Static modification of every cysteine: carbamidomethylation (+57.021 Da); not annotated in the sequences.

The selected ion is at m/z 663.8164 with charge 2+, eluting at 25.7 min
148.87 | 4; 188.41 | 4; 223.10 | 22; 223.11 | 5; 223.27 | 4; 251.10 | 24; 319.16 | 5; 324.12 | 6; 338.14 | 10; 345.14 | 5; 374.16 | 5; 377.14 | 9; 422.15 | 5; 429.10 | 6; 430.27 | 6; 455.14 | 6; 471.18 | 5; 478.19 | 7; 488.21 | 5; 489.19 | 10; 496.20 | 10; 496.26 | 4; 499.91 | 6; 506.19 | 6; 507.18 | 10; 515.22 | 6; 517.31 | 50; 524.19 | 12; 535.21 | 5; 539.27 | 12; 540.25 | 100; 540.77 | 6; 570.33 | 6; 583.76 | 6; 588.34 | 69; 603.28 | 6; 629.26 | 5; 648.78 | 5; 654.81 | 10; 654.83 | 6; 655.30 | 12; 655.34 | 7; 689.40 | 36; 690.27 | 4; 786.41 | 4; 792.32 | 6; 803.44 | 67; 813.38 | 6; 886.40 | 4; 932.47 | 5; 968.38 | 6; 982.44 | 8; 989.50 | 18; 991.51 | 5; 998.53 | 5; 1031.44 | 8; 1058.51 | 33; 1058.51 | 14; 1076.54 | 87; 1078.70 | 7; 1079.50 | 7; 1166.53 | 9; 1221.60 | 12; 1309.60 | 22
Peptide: SYSGENTASAIAR
ID confidence: 99%
Modified residues: none
Chemical formula: C54H87N17O22
Calculated monoisotopic mass: 1325.6212 Da
Error: -2.2 ppm
Matched intensity: 56%
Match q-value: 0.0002
Protein: Focadhesin (FOCAD, Q5VW36)
Residues: 1028-1040
Organism: Homo sapiens
Measured neutral mass: 1325.618 Da
Stretches of unproven order: S1-Y2, I11-R13
Marked peaks: a2 (223.11), b2 (251.10), b3 (338.14), internal-ENT (345.14), internal-NTAS (374.16), b4-H2O (377.14), y4 (430.27), a5 (496.20), b5-H2O (506.19), y5 (517.31), b5 (524.19), y6-H2O (570.33), y6 (588.34), precursor-H2O 2+ (654.81), precursor-NH3 2+ (655.30), y7 (689.40), y8-NH3 (786.41), b8-H2O (792.32), y8 (803.44), y9 (932.47), b10 (968.38), y10 (989.50), y11-H2O (1058.51), y11 (1076.54), y12-H2O (1221.60)

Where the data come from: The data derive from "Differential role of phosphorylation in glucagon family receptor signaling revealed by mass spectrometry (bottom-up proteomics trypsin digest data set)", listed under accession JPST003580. Sample source (organism): Homo sapiens. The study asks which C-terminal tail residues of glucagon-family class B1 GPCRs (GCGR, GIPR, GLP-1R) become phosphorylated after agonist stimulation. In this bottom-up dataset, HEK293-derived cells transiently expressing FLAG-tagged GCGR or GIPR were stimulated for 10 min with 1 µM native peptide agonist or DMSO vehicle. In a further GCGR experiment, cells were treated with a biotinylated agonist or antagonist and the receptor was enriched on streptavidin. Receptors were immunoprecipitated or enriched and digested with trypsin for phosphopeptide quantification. Experimental condition: strain: FreeStyle 293-F; material: cells; treatment: biotinylated GCGR agonist; dose: 1 µM; time: 10 min. Peptides were produced with trypsin as the protease.